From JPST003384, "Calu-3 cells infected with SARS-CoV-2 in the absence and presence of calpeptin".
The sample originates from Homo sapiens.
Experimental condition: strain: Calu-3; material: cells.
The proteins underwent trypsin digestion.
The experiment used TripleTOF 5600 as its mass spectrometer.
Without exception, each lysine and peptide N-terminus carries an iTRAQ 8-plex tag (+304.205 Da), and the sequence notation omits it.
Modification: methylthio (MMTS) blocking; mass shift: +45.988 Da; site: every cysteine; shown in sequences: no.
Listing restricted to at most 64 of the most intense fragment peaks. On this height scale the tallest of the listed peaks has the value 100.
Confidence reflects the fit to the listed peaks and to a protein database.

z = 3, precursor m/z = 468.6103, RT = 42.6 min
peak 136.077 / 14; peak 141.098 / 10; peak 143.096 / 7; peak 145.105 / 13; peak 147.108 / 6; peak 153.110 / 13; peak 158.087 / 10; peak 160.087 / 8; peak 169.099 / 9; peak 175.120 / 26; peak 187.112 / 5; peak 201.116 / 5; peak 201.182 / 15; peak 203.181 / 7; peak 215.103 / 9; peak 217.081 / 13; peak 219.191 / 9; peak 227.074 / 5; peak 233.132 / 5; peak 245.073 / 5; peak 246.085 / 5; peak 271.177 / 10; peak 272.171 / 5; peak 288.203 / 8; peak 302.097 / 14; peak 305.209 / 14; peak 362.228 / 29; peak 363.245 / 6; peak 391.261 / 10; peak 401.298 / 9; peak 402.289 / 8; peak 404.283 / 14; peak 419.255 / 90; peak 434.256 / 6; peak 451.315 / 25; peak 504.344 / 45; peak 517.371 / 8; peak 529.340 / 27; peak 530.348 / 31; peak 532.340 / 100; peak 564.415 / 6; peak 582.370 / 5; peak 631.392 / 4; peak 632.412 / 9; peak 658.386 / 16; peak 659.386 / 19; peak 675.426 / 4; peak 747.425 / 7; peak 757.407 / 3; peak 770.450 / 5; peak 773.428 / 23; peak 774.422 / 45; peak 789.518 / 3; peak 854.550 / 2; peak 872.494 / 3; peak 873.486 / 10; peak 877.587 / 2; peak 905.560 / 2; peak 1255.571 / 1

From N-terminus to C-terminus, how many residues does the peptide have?
11 amino acid residues.

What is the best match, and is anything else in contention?
GGIVDEGALLR
Confidence: 99%

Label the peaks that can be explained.
y1 175.120, int. VD 215.103, y2-NH3 271.177, y2 288.203, int. DEG 302.097, b1 362.228, a2 391.261, b2 419.255, a3 504.344, y5 529.340, b3 532.340, y6 658.386, y7 773.428, y8 872.494

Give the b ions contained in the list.
b1, b2 and b3.

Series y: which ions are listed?
y1, y2, y5, y6, y7 and y8.

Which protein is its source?
D-3-phosphoglycerate dehydrogenase (PHGDH, O43175), residues 237 to 247.

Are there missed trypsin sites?
The peptide contains none.